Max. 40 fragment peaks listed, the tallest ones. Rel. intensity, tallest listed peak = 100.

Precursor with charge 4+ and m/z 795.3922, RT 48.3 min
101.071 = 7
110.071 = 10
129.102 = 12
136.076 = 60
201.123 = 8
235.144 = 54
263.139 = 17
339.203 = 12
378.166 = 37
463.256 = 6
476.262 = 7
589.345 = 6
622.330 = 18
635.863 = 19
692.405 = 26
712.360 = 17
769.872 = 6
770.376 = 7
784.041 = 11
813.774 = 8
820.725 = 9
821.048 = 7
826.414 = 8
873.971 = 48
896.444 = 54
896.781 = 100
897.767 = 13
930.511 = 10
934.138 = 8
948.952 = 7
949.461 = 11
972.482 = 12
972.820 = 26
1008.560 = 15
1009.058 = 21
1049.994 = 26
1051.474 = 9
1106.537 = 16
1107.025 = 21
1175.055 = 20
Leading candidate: YVDIPLQHISDNMLDAMQRVTDGNYIR selected as M+1 - high, 90%
Modifications: none; Elemental formula: C137H217N39O44S2; Backbone bonds with an ion: 11 of 26
Fragment ions:
101.071 = 7 = immonium Q
110.071 = 10 = immonium H
129.102 = 12 = none
136.076 = 60 = immonium Y
201.123 = 8 = int. IS
235.144 = 54 = a_2
263.139 = 17 = b_2
339.203 = 12 = int. PLQ
378.166 = 37 = b_3
463.256 = 6 = none
476.262 = 7 = int. PLQH
589.345 = 6 = int. PLQHI
622.330 = 18 = y_5
635.863 = 19 = none
692.405 = 26 = none
712.360 = 17 = y_12++
769.872 = 6 = y_13++
770.376 = 7 = y_13++ 13C
784.041 = 11 = none
813.774 = 8 = none
820.725 = 9 = none
821.048 = 7 = none
826.414 = 8 = y_14++
873.971 = 48 = none
896.444 = 54 = y_23+++
896.781 = 100 = y_23+++ 13C
897.767 = 13 = none
930.511 = 10 = none
934.138 = 8 = y_24+++
948.952 = 7 = y_16++
949.461 = 11 = y_16++ 13C
972.482 = 12 = y_25+++
972.820 = 26 = y_25+++ 13C
1008.560 = 15 = none
1009.058 = 21 = none
1049.994 = 26 = y_18++
1051.474 = 9 = none
1106.537 = 16 = y_19++
1107.025 = 21 = none
1175.055 = 20 = y_20++

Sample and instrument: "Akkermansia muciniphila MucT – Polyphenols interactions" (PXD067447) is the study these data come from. Sample: Akkermansia muciniphila ATCC BAA-835. Sample details: strain: MucT (ATCC BAA-835); material: cells; medium: basal medium; treatment: vehicle control; time: 12 h. Proteolytic enzyme: trypsin. Note that the data were acquired on Orbitrap Exploris 480 with HCD fragmentation.